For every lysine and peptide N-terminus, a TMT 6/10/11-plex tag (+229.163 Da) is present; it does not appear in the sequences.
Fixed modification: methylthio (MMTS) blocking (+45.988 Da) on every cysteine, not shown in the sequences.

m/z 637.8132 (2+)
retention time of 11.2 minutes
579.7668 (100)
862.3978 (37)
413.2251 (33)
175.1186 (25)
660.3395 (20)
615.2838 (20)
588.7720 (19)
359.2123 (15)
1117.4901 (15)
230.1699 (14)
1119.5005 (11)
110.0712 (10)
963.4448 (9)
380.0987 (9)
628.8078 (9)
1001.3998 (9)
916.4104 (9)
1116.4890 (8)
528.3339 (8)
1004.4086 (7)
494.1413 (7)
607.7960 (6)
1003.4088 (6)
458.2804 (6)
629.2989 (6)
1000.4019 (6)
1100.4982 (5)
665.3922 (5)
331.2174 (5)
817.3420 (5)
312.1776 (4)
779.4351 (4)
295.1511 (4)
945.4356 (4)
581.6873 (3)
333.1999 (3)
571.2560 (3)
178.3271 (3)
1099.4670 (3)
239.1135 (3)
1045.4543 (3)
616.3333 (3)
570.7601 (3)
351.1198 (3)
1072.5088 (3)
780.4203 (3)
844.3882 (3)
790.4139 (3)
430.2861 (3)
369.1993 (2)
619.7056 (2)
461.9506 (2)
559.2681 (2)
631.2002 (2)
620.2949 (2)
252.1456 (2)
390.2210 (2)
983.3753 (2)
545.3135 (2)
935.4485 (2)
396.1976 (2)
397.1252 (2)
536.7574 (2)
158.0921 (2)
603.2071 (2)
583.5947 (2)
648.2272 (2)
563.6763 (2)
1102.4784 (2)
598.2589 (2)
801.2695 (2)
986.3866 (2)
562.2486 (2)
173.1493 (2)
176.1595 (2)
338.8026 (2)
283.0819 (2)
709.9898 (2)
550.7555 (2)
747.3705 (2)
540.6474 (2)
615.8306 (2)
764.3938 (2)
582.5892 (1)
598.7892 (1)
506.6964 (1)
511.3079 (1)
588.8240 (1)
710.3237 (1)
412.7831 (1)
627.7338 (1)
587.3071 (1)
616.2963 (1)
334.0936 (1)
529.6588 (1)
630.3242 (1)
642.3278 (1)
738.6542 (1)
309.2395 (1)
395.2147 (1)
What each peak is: b6 = 862.3978 | y3 = 413.2251 | y1 = 175.1186 | b4 = 660.3395 | y5 = 615.2838 | b1 = 359.2123 | whole tag = 230.1699 | immonium H = 110.0712 | b7 = 963.4448 | precursor-18^2 = 628.8078 | y8 = 916.4104 | b2 = 458.2804 | precursor-17^2 = 629.2989 | b8 = 1100.4982 | a1 = 331.2174 | y7 = 817.3420 | y2 = 312.1776 | y2-17 = 295.1511 | b7-18 = 945.4356 | int TH = 239.1135 | a8 = 1072.5088 | b6-18 = 844.3882 | a2 = 430.2861 | b3 = 545.3135 | a7 = 935.4485 | y3-17 = 396.1976 | y1-17 = 158.0921 | y5-17 = 598.2589 | b8^2 = 550.7555 | b5 = 747.3705 | b4-18 = 642.3278 | y3-18 = 395.2147
Top hit: EVSDSDTHR, 0.99
Modified residues: only the fixed ones | Calculated monoisotopic mass: 1273.6101 Da | Precursor error: +1.3 ppm | Share of listed intensity explained: 45% | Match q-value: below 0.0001 | Source protein: Myomesin 2 (Myom2, Q14BI5) | Position in protein: 1055-1063

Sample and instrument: The specimen is from Mus musculus. Sample details: strain: C57BL/6J; material: quadriceps muscle; extract: TiO2 phosphopeptide enrichment (acetyl-lysine flow-through); sex: male; mixed groups: young, aged, aged + Corylin, pooled reference. Cleaved with trypsin. Spectra from Orbitrap Fusion Lumos.